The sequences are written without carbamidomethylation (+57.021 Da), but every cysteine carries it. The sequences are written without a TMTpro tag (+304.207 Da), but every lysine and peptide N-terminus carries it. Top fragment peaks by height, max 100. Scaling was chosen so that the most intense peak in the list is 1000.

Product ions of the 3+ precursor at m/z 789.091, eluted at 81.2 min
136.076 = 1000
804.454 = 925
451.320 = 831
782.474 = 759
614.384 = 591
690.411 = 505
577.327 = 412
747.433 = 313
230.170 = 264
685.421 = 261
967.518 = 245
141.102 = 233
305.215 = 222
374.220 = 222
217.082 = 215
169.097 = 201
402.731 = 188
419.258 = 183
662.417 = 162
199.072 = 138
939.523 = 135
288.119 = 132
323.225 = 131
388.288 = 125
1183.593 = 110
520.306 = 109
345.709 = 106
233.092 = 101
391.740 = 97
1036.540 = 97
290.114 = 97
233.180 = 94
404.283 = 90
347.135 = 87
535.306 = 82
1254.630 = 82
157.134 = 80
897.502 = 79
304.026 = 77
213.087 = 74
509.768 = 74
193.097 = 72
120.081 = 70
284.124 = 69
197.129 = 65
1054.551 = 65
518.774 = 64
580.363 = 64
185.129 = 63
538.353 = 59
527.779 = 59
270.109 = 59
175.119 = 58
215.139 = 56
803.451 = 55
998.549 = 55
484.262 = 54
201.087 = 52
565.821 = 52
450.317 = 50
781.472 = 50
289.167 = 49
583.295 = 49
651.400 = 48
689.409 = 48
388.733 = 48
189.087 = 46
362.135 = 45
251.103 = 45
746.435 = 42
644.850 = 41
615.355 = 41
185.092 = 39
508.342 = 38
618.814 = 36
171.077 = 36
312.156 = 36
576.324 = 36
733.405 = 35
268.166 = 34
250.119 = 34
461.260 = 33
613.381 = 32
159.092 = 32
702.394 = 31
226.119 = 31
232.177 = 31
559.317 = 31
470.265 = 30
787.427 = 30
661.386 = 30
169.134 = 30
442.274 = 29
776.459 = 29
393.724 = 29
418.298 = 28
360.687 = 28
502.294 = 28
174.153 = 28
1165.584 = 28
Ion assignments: y1 at 451.320, y2 at 614.384, y3 at 685.421, y4 at 782.474, y4++ at 391.740, y5 at 897.502, y6 at 998.549, b1 at 419.258, b2 at 520.306, b3 at 577.327, b4 at 690.411, b5 at 747.433, b6 at 804.454, b7 at 967.518, b8 at 1054.551, b9 at 1183.593, b10 at 1254.630, b2-H2O at 502.294, b3-H2O at 559.317, b6-NH3 at 787.427, b8-H2O at 1036.540, b9-H2O at 1165.584, a4 at 662.417, a6 at 776.459, a7 at 939.523, int PA-CO at 141.102, int AL-CO at 157.134, int PA at 169.097, int DP-CO at 185.092, int AL at 185.129, int SE-CO at 189.087, int LT-H2O at 197.129, int SE-H2O at 199.072, int EA at 201.087, int DP at 213.087, int LT at 215.139, int SE at 217.082, int YS-H2O at 233.092, int YS at 251.103, int SEA-H2O at 270.109, int DPA at 284.124, int SEA at 288.119, immonium Y at 136.076, intact tag at 305.215
Sequence: NTGLGGYSEALTDPAYK
Chance of being right: 0.99
Other possibilities: none close
Modifications: only the fixed ones
Chemical formula: C93[13C]14H167N21[15N]4O34
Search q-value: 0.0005
From protein: Carbamoyl-phosphate synthase [ammonia], mitochondrial (Cps1, P07756)
Precursor neutral mass: 2364.251 Da

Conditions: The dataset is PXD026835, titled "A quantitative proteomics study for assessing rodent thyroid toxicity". The sample was sourced from Rattus norvegicus. The sample: strain: Wistar (RjHan:WI), male; material: liver; fraction: 2. Digest: trypsin. Acquisition: HCD on Q Exactive HF.